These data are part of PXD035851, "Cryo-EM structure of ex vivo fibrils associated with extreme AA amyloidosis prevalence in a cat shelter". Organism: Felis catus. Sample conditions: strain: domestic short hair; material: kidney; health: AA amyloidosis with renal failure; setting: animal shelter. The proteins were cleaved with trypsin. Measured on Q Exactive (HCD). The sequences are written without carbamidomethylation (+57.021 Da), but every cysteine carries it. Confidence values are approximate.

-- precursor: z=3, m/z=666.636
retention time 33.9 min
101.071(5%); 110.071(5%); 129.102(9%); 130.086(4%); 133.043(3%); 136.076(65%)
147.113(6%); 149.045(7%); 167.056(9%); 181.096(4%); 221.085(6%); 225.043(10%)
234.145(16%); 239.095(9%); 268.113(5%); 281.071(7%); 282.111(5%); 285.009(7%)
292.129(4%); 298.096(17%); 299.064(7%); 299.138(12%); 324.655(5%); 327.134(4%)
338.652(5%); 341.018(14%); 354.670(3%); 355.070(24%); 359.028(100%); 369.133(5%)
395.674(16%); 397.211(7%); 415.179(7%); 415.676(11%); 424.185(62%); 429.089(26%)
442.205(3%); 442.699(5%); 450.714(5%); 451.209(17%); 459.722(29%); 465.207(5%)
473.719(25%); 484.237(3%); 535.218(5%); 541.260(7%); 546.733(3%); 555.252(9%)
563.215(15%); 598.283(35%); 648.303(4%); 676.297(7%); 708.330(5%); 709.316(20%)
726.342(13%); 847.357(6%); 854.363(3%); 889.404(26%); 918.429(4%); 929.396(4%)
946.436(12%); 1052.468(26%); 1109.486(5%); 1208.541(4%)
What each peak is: y_1 (147.113), y_2 (234.145), y_3 (397.211), y_4 (484.237), y_5 (541.260), y_6 (598.283), y_7 (726.342), y_8 (889.404), y_9 (1052.468), b_2 (298.096), b_3 (369.133), b_5 (563.215), b_5++ (282.111), b_6 (676.297), b_6++ (338.652), b_7++ (395.674), b_8 (847.357), b_8++ (424.185), b_9 (946.436), b_9++ (473.719), b_10 (1109.486), b_10++ (555.252), y_1-H2O (129.102), y_1-NH3 (130.086), y_7-H2O (708.330), y_7-NH3 (709.316), y_7-H2O++ (354.670), b_8-H2O++ (415.179), b_8-NH3++ (415.676), b_9-NH3 (929.396), b_9-NH3++ (465.207), b_10-NH3++ (546.733), a_1 (133.043), a_5 (535.218), a_6 (648.303), internal-YQ (292.129), internal-YY-CO (299.138), internal-YY (327.134), imm(Q) (101.071), imm(H) (110.071), imm(Y) (136.076)
Possible peptides:
  CHAGHLNGVYYQGGSYSK [0.99]
Chemical formula: C87H124N26O27S
Monoisotopic mass: 1996.8850 Da
Protein: Fibrinogen C-terminal domain-containing protein (FGG, A0ABI7YZQ5)
Residues: 376-393
Taxon: Felis catus
Observed mass: 1996.886 Da